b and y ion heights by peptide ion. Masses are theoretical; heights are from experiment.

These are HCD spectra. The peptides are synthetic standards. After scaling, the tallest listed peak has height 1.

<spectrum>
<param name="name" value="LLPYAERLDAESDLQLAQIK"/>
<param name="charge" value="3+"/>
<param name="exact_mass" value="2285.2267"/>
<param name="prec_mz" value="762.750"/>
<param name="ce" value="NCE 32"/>
<mzs>147.113 227.175 260.197 388.255 459.293 572.377 687.371 700.435 813.519 900.479 982.010 1015.578 1030.537</mzs>
<intensities>0.198 0.269 0.166 0.130 0.235 0.243 0.381 0.228 0.112 0.466 0.440 0.138 1.000</intensities>
<label>"y1+" "b2+" "y2+" "y3+" "y4+" "y5+" "b6+" "y6+" "y7+" "y16++" "y17++" "y9+" "y18++"</label>
</spectrum>

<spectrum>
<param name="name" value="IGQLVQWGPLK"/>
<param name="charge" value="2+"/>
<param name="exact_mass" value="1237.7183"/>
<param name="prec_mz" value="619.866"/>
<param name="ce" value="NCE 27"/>
<mzs>147.113 171.113 260.197 299.171 357.250 364.708 412.255 414.271 470.784 511.324 534.814 563.324 600.350 639.382 728.409 825.462 827.477 882.483 940.561 1068.620 1092.620 1125.641</mzs>
<intensities>0.201 0.129 0.022 1.000 0.212 0.020 0.290 0.416 0.026 0.134 0.214 0.095 0.449 0.070 0.673 0.060 0.894 0.043 0.605 0.080 0.033 0.380</intensities>
<label>"y1+" "b2+" "y2+" "b3+" "y3+" "y6++" "b4+" "y4+" "y8++" "b5+" "y9++" "y10++" "y5+" "b6+" "y6+" "b7+" "y7+" "b8+" "y8+" "y9+" "b10+" "y10+"</label>
</spectrum>

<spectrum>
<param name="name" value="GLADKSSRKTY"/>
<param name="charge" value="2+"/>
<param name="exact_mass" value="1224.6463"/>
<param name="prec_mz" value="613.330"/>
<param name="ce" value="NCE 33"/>
<mzs>171.113 182.081 242.150 283.129 357.177 411.224 435.246 472.270 492.759 522.793 528.278 572.304 584.820 654.357 741.389 869.484 943.532 984.511 1055.548</mzs>
<intensities>0.450 0.243 0.116 0.369 0.110 0.346 0.339 0.206 0.263 0.299 0.815 0.089 0.094 0.171 1.000 0.507 0.070 0.429 0.430</intensities>
<label>"b2+" "y1+" "b3+" "y2+" "b4+" "y3+" "y7++" "b9++" "y8++" "b10++" "y9++" "b6+" "y10++" "y5+" "y6+" "y7+" "b9+" "y8+" "y9+"</label>
</spectrum>

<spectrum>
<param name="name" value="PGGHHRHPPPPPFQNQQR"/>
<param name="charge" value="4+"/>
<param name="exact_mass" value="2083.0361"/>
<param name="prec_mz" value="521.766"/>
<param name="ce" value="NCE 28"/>
<mzs>155.081 175.119 212.103 303.178 325.167 357.518 389.869 390.194 431.236 438.720 487.247 535.773 545.279 584.300 673.338 706.360 779.381 820.406 917.459</mzs>
<intensities>0.042 0.064 0.038 0.044 0.277 1.000 0.326 0.311 0.059 0.053 0.193 0.288 0.419 0.045 0.343 0.369 0.052 0.065 0.046</intensities>
<label>"b2+" "y1+" "b3+" "y2+" "b9+++" "b10+++" "b11+++" "b7++" "y3+" "b8++" "b9++" "b10++" "y4+" "b11++" "y5+" "b13++" "b7+" "y6+" "y7+"</label>
</spectrum>

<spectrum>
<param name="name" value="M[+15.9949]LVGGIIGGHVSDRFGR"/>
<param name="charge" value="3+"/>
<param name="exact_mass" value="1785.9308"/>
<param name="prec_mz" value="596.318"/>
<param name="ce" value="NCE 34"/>
<mzs>175.119 232.140 261.127 268.159 360.195 369.188 379.209 417.217 474.238 487.252 515.763 535.310 544.273 569.308 587.322 600.815 650.337 657.357 685.868 714.379 737.369 763.913 820.455 836.437 973.496 1087.539</mzs>
<intensities>0.041 0.010 0.217 0.046 0.206 0.004 0.041 0.005 0.005 0.026 0.028 0.090 0.121 0.007 0.013 0.171 0.004 0.048 0.135 1.000 0.013 0.654 0.075 0.017 0.006 0.013</intensities>
<label>"y1+" "y2+" "b2+" "y4++" "b3+" "y6++" "y3+" "b4+" "b5+" "y8++" "y9++" "y4+" "y10++" "b12++" "b6+" "y11++" "y5+" "y12++" "y13++" "y14++" "y6+" "y15++" "y16++" "y7+" "y8+" "y10+"</label>
</spectrum>

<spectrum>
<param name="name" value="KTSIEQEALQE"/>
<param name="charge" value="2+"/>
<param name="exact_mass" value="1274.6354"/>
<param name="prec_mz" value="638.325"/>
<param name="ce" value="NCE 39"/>
<mzs>148.060 230.150 276.119 280.158 317.182 344.187 389.203 408.709 430.266 559.309 687.367 816.410 887.447 1000.531</mzs>
<intensities>0.974 0.143 0.582 0.046 0.094 0.092 0.048 0.139 0.373 0.516 0.482 1.000 0.982 0.142</intensities>
<label>"y1+" "b2+" "y2+" "b5++" "b3+" "b6++" "y3+" "b7++" "b4+" "b5+" "b6+" "b7+" "b8+" "b9+"</label>
</spectrum>

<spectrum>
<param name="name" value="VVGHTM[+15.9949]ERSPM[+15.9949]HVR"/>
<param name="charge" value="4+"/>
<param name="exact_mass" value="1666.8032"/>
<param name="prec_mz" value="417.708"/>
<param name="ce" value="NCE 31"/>
<mzs>175.119 199.144 411.246 471.556 490.563 514.259 523.586 555.772 587.776 638.300</mzs>
<intensities>0.168 0.146 0.086 0.671 1.000 0.120 0.943 0.371 0.146 0.716</intensities>
<label>"y1+" "b2+" "y3+" "y11+++" "y12+++" "y8++" "y13+++" "b10++" "y9++" "y10++"</label>
</spectrum>

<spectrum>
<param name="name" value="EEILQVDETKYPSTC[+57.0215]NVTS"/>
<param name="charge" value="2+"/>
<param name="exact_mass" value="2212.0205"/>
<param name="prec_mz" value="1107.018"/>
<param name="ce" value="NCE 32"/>
<mzs>259.092 372.177 485.261 613.319 712.388 865.372 1028.435 1156.530 1257.578 1348.663 1501.647</mzs>
<intensities>0.872 1.000 0.201 0.121 0.241 0.574 0.113 0.100 0.071 0.115 0.095</intensities>
<label>"b2+" "b3+" "b4+" "b5+" "b6+" "y8+" "y9+" "y10+" "y11+" "b11+" "y13+"</label>
</spectrum>

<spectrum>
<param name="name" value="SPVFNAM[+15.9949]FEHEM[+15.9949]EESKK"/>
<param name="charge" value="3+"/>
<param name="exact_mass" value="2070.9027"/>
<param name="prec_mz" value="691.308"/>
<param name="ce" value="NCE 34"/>
<mzs>147.113 185.092 275.208 284.160 362.240 431.229 491.282 517.235 545.272 581.756 616.309 620.325 655.290 728.808 763.344 764.326 767.360 821.348 894.882 896.403 944.416 1033.462 1162.505 1309.573</mzs>
<intensities>0.360 1.000 0.129 0.521 0.219 0.069 0.109 0.067 0.050 0.027 0.034 0.070 0.082 0.116 0.047 0.165 0.120 0.219 0.375 0.138 0.134 0.187 0.088 0.074</intensities>
<label>"y1+" "b2+" "y2+" "b3+" "y3+" "b4+" "y4+" "y8++" "b5+" "y9++" "b6+" "y5+" "y10++" "y11++" "b7+" "y12++" "y6+" "y13++" "y14++" "y7+" "y15++" "y8+" "y9+" "y10+"</label>
</spectrum>

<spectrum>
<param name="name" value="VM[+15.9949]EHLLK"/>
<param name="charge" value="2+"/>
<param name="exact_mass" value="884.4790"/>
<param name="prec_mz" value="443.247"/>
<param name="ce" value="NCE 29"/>
<mzs>147.113 247.111 260.197 313.652 373.281 393.713 510.340 513.213 626.297 639.382 739.381 786.418</mzs>
<intensities>0.690 0.149 0.300 0.056 0.221 0.531 0.306 0.301 0.397 1.000 0.243 0.854</intensities>
<label>"y1+" "b2+" "y2+" "b5++" "y3+" "y6++" "y4+" "b4+" "b5+" "y5+" "b6+" "y6+"</label>
</spectrum>

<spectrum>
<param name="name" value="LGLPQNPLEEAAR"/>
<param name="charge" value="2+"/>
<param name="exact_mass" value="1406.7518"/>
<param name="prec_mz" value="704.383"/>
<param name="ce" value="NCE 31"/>
<mzs>171.113 175.119 246.156 284.197 317.193 381.250 393.211 446.236 450.233 509.308 514.262 562.788 575.278 619.330 623.351 688.362 720.404 785.415 899.458 1027.517 1124.569 1294.675</mzs>
<intensities>0.031 0.030 0.018 0.030 0.032 0.006 0.018 0.053 0.010 0.020 0.020 1.000 0.039 0.085 0.023 0.030 0.004 0.456 0.309 0.073 0.284 0.008</intensities>
<label>"b2+" "y1+" "y2+" "b3+" "y3+" "b4+" "y7++" "y4+" "y8++" "b5+" "y9++" "y10++" "y5+" "y11++" "b6+" "y6+" "b7+" "y7+" "y8+" "y9+" "y10+" "y12+"</label>
</spectrum>